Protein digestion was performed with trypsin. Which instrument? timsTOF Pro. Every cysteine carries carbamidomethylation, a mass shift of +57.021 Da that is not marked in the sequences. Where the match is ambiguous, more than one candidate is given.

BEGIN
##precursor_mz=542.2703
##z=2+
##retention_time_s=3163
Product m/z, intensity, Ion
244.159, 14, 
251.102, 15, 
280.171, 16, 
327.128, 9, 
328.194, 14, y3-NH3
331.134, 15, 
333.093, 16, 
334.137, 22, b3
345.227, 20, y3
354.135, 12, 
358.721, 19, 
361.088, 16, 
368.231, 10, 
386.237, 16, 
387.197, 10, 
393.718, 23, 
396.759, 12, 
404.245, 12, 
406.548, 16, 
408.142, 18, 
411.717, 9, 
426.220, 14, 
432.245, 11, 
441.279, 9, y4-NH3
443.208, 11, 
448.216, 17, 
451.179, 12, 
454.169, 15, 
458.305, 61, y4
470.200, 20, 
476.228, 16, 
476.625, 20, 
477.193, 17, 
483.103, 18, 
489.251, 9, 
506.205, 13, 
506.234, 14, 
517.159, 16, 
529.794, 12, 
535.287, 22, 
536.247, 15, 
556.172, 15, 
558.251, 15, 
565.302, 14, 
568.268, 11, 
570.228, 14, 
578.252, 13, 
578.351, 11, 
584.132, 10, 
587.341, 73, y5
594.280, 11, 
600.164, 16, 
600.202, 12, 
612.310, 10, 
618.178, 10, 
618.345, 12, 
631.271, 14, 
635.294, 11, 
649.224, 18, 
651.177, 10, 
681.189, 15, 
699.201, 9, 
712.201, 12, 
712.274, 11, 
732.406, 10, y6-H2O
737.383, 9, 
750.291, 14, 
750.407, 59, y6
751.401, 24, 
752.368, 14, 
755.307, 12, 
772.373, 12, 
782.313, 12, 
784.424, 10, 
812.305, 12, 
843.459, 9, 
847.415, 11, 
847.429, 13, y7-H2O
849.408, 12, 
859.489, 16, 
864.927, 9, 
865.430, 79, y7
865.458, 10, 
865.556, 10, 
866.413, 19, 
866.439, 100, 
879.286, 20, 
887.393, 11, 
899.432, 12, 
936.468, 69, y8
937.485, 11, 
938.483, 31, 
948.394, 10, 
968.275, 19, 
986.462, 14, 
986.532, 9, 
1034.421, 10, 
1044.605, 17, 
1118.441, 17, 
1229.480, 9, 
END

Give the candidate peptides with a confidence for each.
FADYELAVR - 99%